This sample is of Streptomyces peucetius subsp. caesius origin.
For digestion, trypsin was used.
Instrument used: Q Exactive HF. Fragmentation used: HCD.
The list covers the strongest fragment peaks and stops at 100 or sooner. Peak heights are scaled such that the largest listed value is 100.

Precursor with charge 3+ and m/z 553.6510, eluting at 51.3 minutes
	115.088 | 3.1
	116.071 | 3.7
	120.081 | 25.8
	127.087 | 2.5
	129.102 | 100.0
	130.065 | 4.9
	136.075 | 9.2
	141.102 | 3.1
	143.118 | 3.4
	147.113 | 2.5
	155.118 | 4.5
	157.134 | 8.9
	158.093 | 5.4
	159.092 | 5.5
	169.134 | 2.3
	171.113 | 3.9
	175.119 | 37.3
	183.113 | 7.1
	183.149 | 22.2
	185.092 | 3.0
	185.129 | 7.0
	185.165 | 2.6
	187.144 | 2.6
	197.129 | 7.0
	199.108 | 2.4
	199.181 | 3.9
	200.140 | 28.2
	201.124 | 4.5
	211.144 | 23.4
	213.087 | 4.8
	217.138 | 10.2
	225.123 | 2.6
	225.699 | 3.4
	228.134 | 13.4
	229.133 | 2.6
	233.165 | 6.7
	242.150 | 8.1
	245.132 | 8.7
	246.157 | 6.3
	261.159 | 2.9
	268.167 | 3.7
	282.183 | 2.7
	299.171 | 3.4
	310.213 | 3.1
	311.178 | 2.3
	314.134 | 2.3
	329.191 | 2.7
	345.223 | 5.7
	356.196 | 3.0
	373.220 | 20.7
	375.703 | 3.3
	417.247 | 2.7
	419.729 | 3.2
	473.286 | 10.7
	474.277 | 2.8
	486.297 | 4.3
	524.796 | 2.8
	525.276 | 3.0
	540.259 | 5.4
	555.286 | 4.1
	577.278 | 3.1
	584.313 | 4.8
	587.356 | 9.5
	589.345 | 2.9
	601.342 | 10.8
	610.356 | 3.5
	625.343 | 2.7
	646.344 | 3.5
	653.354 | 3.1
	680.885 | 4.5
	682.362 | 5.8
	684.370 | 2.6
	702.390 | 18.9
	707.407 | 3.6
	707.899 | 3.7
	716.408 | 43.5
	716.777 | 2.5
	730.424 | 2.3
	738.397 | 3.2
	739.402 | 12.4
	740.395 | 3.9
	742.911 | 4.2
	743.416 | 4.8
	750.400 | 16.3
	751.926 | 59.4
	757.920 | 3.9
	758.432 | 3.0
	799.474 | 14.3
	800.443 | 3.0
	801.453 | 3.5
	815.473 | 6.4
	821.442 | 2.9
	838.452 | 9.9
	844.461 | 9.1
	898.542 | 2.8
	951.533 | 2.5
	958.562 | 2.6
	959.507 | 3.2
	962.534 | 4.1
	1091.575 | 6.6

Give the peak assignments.
* 175.119 = y1 +R
* 246.157 = y2 +A
* 345.223 = y3 +V
* 473.286 = y4 +Q
* 601.342 = y5 +Q
* 702.390 = y6 +T
* 815.473 = y7 +L
* 962.534 = y8 +F
* 1091.575 = y9 +E
* 680.885 = y11++ +LR
* 716.408 = y12++ +A
* 751.926 = y13++ +A
* 228.134 = b2 +[+57.0215]-VA
* 299.171 = b3 +A
* 844.461 = b7
* 707.407 = b12++
* 742.911 = b13++ +A
* 158.093 = y1-NH3
* 229.133 = y2-NH3
* 584.313 = y5-NH3
* 684.370 = y6-H2O
* 707.899 = y12-NH3++
* 743.416 = y13-NH3++
* 129.102 = a1
* 200.140 = a2
* 143.118 = internal-VA-CO
* 157.134 = internal-AL-CO
* 171.113 = internal-VA
* 185.129 = internal-AL
* 233.165 = internal-FL-CO
* 261.159 = internal-FL
* 356.196 = internal-QQV
* 120.081 = immonium F

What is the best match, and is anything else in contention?
#1 [+57.0215]-VAALREFLTQQVAR (confidence 0.85)

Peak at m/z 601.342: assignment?
The m/z 601.342 peak is y5, meaning the last 5 residues (QQVAR), charge 1+.

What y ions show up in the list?
y1, y2, y3, y4, y5, y6, y7, y8, y9, y11, y12 and y13.

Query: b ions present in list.
b2, b3, b7, b12 and b13.